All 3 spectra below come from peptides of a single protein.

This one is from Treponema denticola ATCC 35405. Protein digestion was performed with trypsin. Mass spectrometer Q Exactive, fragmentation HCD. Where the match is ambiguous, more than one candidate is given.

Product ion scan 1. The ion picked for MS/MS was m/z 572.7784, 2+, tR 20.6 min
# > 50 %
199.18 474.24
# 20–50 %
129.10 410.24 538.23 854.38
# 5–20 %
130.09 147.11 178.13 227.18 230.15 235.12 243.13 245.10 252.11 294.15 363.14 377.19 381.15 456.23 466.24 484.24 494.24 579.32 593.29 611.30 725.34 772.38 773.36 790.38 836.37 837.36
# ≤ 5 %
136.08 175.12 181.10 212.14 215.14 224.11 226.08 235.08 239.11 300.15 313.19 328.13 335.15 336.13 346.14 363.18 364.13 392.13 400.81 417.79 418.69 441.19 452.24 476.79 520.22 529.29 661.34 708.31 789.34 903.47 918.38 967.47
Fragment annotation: 147.11 is y1 +K, 294.15 is y2 +M(ox), 441.19 is y3 +M(ox), 538.23 is y4 +P, 789.34 is y6 +NH, 918.38 is y7 +E, 227.18 is b2 +LI, 129.10 is y1-H2O, 130.09 is y1-NH3, 230.15 is y2-CH4SO, 377.19 is y3-CH4SO, 474.24 is y4-CH4SO, 520.22 is y4-H2O, 611.30 is y5-CH4SO, 725.34 is y6-CH4SO, 854.38 is y7-CH4SO, 967.47 is y8-CH4SO, 199.18 is a2, 381.15 is internal-ENH, 392.13 is internal-PM(ox)M(ox), 494.24 is internal-IENH
Proposed peptides: {"LIENHPM(ox)M(ox)K": 0.99}

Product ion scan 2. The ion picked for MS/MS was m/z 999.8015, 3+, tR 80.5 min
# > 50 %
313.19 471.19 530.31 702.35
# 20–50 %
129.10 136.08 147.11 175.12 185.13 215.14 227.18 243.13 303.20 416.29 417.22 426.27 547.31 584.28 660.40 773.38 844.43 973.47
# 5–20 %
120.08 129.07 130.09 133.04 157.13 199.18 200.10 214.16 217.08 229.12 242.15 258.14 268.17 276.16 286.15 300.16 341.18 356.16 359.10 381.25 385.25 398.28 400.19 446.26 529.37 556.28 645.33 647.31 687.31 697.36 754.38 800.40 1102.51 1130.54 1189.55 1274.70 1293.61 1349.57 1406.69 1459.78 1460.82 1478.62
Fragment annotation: 175.12 is y1 +R, 417.22 is y3 +NQ, 530.31 is y4 +I, 645.33 is y5 +D, 702.35 is y6 +G, 844.43 is y8 +AA, 973.47 is y9 +E, 1102.51 is y10 +E, 1189.55 is y11 +S, 1349.57 is y12 +C(cam), 1478.62 is y13 +E, 243.13 is b2 +LE, 300.16 is b3 +G, 1130.54 is b10, 1293.61 is b11 +Y, 647.31 is b11^2, 1406.69 is b12 +I, 400.19 is y3-NH3, 215.14 is a2, 200.10 is internal-AAG, 133.04 is Imm-C(cam), 136.08 is Imm-Y
Proposed peptides: {"LEGIDMKDVEYIIEC(cam)SEEAAGDINQR": 0.99}
Likely interfering peptide: LAQLLNADC(cam)LIILTAVEK (2+, m/z 999.57): 147.11 is y1, 185.13 is b2, 276.16 is y2, 313.19 is b3, 426.27 is b4, 446.26 is y4, 547.31 is y5, 660.40 is y6, 1274.70 is y11, 1459.78 is y13

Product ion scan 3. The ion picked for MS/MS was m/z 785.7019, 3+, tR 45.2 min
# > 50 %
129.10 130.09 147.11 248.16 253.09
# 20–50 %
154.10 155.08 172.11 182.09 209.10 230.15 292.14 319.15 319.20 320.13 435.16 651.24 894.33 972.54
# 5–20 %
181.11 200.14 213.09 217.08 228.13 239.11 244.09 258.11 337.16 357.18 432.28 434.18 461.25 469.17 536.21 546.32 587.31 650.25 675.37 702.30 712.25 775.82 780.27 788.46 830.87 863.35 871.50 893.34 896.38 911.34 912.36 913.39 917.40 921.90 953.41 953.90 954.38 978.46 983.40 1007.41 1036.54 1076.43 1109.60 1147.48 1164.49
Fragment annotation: 147.11 is y1 +K, 248.16 is y2 +T, 319.20 is y3 +A, 432.28 is y4 +L, 546.32 is y5 +N, 675.37 is y6 +E, 788.46 is y7 +L, 1036.54 is y9 +TM(ox), 587.31 is y10^2 +H, 337.16 is b3 +QAH, 911.34 is b8, 129.10 is y1-H2O, 130.09 is y1-NH3, 230.15 is y2-H2O, 871.50 is y8-CH4SO, 972.54 is y9-CH4SO, 1109.60 is y10-CH4SO, 182.09 is b2-H2O, 319.15 is b3-H2O, 320.13 is b3-NH3, 434.18 is b4-H2O, 435.16 is b4-NH3, 536.21 is b5-NH3, 650.25 is b6-H2O, 651.24 is b6-NH3, 780.27 is b7-NH3, 893.34 is b8-H2O, 894.33 is b8-NH3, 1007.41 is b9-NH3, 1164.49 is b11-H2O, 702.30 is b13-NH3^2, 775.82 is b14-NH3^2, 896.38 is b16-H2O^2, 953.41 is b17-H2O^2, 953.90 is b17-NH3^2, 172.11 is a2, 181.11 is internal-AH-CO, 200.14 is internal-NL-CO, 209.10 is internal-AH, 217.08 is internal-DT, 228.13 is internal-NL, 239.11 is internal-HT, 244.09 is internal-EN, 253.09 is internal-HD, 357.18 is internal-ENL, 469.17 is internal-HDTD
Proposed peptides: {"QAHDTDENLSAHTM(ox)LENLATK": 0.99}

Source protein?
Glycine reductase complex protein GrdC (grdC, Q73R51).

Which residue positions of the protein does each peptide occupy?
LIENHPMMK (126-134), QAHDTDENLSAHTMLENLATK (173-193), LEGIDMKDVEYIIECSEEAAGDINQR (206-231).

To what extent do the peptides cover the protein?
Coverage by residue: 56 of 512 (11%).